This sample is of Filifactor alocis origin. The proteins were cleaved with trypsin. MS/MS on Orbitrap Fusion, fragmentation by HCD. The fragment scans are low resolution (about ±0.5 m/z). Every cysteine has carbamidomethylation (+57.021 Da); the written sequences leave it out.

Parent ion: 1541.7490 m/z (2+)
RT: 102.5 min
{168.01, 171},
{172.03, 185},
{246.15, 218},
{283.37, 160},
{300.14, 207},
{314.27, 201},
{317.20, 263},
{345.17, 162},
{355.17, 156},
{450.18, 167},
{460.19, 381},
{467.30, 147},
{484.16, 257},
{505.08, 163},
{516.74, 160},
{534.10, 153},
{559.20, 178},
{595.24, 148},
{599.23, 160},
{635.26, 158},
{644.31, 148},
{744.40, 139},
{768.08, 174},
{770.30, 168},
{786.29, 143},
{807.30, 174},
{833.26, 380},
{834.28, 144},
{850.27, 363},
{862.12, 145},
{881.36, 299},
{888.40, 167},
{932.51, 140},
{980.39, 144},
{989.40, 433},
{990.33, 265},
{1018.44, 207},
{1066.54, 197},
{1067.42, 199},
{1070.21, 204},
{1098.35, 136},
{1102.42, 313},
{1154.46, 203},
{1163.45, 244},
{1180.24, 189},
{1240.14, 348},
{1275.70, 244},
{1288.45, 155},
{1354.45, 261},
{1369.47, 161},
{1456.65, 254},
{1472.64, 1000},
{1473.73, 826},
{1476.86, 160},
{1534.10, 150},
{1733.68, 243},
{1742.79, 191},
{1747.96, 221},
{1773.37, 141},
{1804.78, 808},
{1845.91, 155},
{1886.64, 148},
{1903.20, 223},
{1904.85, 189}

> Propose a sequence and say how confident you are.
GNQIAYGEYALVAMEPSWITSNQIEAAR
Estimated confidence: confident, 99%

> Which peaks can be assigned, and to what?
* 172.03 = b2
* 246.15 = y2
* 300.14 = b3
* 317.20 = y3
* 467.30 = b5-NH3
* 484.16 = b5
* 559.20 = y5
* 833.26 = b8
* 834.28 = b8 isotope
* 888.40 = y8
* 989.40 = y9
* 990.33 = y9 isotope
* 1067.42 = b10
* 1102.42 = y10
* 1163.45 = b11-NH3
* 1180.24 = b11
* 1288.45 = y11
* 1472.64 = y13
* 1473.73 = y13 isotope